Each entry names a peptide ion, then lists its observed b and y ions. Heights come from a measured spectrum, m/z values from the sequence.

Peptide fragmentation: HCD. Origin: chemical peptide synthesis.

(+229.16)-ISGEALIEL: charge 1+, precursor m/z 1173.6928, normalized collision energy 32
[343.254,250] b1
[430.286,150] b2
[487.308,80] b3
[616.350,500] b4
[687.387,789] b5
[800.472,999] b6
[913.556,539] b7
[1042.598,300] b8

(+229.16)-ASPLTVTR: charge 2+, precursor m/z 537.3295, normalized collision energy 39
[175.119,999] y1
[276.167,100] y2
[301.207,400] b1
[343.713,10] y6^2+
[375.235,50] y3
[388.239,440] b2
[476.283,40] y4
[485.292,20] b3
[589.367,20] y5
[598.376,250] b4
[686.420,160] y6
[699.424,340] b5
[773.452,160] y7
[798.492,110] b6
[899.540,90] b7

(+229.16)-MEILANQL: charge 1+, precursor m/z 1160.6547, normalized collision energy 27
[260.160,20] y2
[361.211,100] b1
[374.203,20] y3
[445.241,20] y4
[490.253,420] b2
[603.337,829] b3
[671.409,20] y6
[716.421,999] b4
[787.459,969] b5
[901.501,599] b6
[1029.560,599] b7

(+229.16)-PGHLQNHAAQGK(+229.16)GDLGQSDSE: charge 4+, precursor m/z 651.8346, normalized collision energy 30
[148.060,382] y1
[235.092,640] y2
[261.155,22] b3^2+
[317.697,22] b4^2+
[338.521,11] b7^3+
[350.119,45] y3
[381.727,22] b5^2+
[385.879,34] b9^3+
[428.565,45] b10^3+
[437.151,101] y4
[438.748,45] b6^2+
[507.278,236] b7^2+
[521.303,56] b3
[542.796,449] b8^2+
[565.210,22] y5
[566.658,202] b12^3+
[578.315,236] b9^2+
[585.665,45] b13^3+
[622.231,34] y6
[624.008,898] b14^3+
[634.387,22] b4
[642.344,157] b10^2+
[661.702,707] b15^3+
[670.855,34] b11^2+
[680.709,595] b16^3+
[723.396,999] b17^3+
[735.316,34] y7
[752.406,258] b18^3+
[762.446,45] b5
[790.749,977] b19^3+
[819.759,258] b20^3+
[849.484,22] b12^2+
[876.489,67] b6
[935.508,34] b14^2+
[1013.548,45] b7
[1084.585,34] b8
[1155.622,22] b9

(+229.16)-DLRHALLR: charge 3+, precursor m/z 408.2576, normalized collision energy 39
[175.119,999] y1
[288.203,220] y2
[305.195,80] y5^2+
[307.695,70] b3^2+
[345.197,589] b1
[376.224,70] b4^2+
[401.287,120] y3
[411.743,120] b5^2+
[439.788,210] y7^2+
[458.281,90] b2
[468.285,30] b6^2+
[609.383,230] y5
[614.382,50] b3

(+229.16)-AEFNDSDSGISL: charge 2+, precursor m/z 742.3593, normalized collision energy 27
[132.102,60] y1
[219.134,450] y2
[430.250,90] b2
[577.318,60] b3
[691.361,100] b4
[806.388,210] b5
[893.420,120] b6
[1008.447,160] b7
[1095.479,130] b8
[1152.501,999] b9
[1265.585,300] b10

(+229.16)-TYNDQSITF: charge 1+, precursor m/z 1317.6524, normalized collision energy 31
[331.218,170] b1
[494.281,150] b2
[608.324,160] b3
[723.351,999] b4
[851.410,430] b5
[938.442,769] b6
[1051.526,320] b7
[1152.573,170] b8

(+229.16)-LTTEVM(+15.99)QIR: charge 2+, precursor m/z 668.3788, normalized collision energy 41
[175.119,599] y1
[288.203,100] y2
[343.254,420] b1
[416.262,130] y3
[444.302,230] b2
[545.350,240] b3
[662.365,10] y5
[674.392,999] b4
[773.461,450] b5
[920.496,30] b6

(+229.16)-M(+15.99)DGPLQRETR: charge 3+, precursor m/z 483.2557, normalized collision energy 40
[175.119,240] y1
[276.167,559] y2
[281.159,20] y4^2+
[345.188,30] y5^2+
[377.206,20] b1
[405.209,110] y3
[450.257,70] y7^2+
[478.767,999] y8^2+
[492.233,60] b2
[536.281,110] y9^2+
[549.254,140] b3

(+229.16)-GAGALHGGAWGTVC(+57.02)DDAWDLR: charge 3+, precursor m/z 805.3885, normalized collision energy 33
[175.119,120] y1
[288.203,659] y2
[358.229,20] b2
[368.719,350] b6^2+
[397.230,360] b7^2+
[403.230,50] y3
[415.250,20] b3
[425.740,889] b8^2+
[461.259,999] b9^2+
[486.287,270] b4
[525.719,10] y8^2+
[554.298,160] b10^2+
[582.809,350] b11^2+
[589.309,50] y4
[599.371,689] b5
[633.333,150] b12^2+
[660.346,240] y5
[682.867,40] b13^2+
[736.430,130] b6
[762.883,20] b14^2+
[775.373,130] y6
[793.452,30] b7
[820.396,60] b15^2+
[850.473,40] b8
[877.910,80] b16^2+
[890.400,80] y7
[908.397,40] y16^2+
[913.428,40] b17^2+
[921.510,80] b9
[1050.431,240] y8
[1063.981,50] b19^2+
[1064.487,60] y20^2+
[1107.590,10] b10
[1149.499,110] y9
[1164.611,10] b11
[1250.547,80] y10
[1307.568,230] y11
[1493.648,70] y12
[1621.706,30] y14
[1678.728,40] y15

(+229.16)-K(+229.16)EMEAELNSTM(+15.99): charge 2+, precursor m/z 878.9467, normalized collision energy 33
[166.053,380] y1
[267.101,330] y2
[354.133,90] y3
[468.176,50] y4
[524.299,180] b5^2+
[581.260,20] y5
[587.428,90] b1
[588.820,999] b6^2+
[645.362,609] b7^2+
[702.384,879] b8^2+
[716.471,90] b2
[745.900,390] b9^2+
[796.424,140] b10^2+
[976.554,130] b4
[1047.591,110] b5
[1176.633,300] b6
[1289.718,120] b7
[1403.760,110] b8
[1490.792,30] b9

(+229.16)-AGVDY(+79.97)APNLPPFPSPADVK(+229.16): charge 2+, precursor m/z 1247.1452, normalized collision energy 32
[301.207,60] b1
[358.229,40] b2
[376.276,190] y1
[457.297,90] b3
[475.344,340] y2
[572.324,330] b4
[590.371,60] y3
[642.363,80] y10^2+
[758.461,220] y5
[804.453,10] y13^2+
[815.354,170] b5
[845.493,40] y6
[886.391,480] b6
[942.546,450] y7
[1089.614,70] y8
[1097.487,240] b8
[1186.667,160] y9
[1210.571,769] b9
[1283.720,999] y10
[1307.623,50] b10
[1396.804,70] y11
[1551.745,80] b12
[1607.899,140] y13
[1678.937,20] y14
[1921.966,10] y15

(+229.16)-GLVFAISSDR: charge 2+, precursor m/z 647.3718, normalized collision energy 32
[175.119,999] y1
[287.192,140] b1
[290.146,30] y2
[377.178,40] y3
[400.276,330] b2
[464.210,80] y4
[499.344,380] b3
[577.294,60] y5
[646.413,320] b4
[648.331,130] y6
[717.450,649] b5
[795.400,300] y7
[830.534,380] b6
[894.468,250] y8
[917.566,180] b7
[1004.598,30] b8
[1007.552,110] y9
[1119.625,669] b9

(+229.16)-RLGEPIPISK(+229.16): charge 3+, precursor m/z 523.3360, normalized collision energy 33
[193.639,10] b1^2+
[278.692,30] b3^2+
[337.226,559] y4^2+
[343.213,410] b4^2+
[376.276,80] y1
[391.740,569] b5^2+
[448.282,859] b6^2+
[463.308,689] y2
[496.808,180] b7^2+
[553.350,110] b8^2+
[576.392,230] y3
[596.866,20] b9^2+
[673.445,999] y4
[685.419,70] b4
[782.472,20] b5
[786.529,20] y5
[883.581,80] y6
[895.556,260] b6